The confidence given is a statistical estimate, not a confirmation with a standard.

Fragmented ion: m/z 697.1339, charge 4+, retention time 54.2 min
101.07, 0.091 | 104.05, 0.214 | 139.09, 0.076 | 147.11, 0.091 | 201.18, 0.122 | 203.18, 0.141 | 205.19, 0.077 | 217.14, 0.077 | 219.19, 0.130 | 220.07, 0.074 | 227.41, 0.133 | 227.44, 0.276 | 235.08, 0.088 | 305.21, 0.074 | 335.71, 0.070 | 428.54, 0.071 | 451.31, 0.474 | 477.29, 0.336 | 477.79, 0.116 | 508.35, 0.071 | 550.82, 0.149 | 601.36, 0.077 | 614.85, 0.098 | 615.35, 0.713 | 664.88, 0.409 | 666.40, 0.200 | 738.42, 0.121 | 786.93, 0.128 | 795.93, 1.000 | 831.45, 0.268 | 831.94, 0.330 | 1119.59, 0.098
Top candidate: (itraq8)-K(itraq8)TDFEVFDALMVDSQK(itraq8)
Reliability: high
Elemental formula: C104[13C]21H201N28[15N]3O37S
Calculated monoisotopic mass: 2784.5136 Da
Explained intensity: 65%
Backbone bonds with an ion: 9 of 15
Stretches of unproven order: K1-D3, L10-D13, S14-Q15
Assignments: y1 +K(itraq8) = 451.31, y3 +SQ = 666.40, b3 2+ +(itraq8)-K(itraq8)TD = 477.29, b4 2+ +F = 550.82, b5 2+ +E = 615.35, b6 2+ +V = 664.88, b7 2+ +F = 738.42, b8 2+ +D = 795.93, b9 2+ +A = 831.45, b8-H2O 2+ = 786.93, Imm-Q = 101.07, Imm-M = 104.05, cleaved tag = 305.21

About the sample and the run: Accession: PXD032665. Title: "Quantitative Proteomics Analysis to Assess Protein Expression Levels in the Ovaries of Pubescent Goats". The sample under study is from Capra hircus. Sample details: strain: Anhui white goat; material: ovary; itraq mix: prepubertal and pubertal ovaries. The protein sample was treated with trypsin for digestion. These spectra were measured on Q Exactive HF.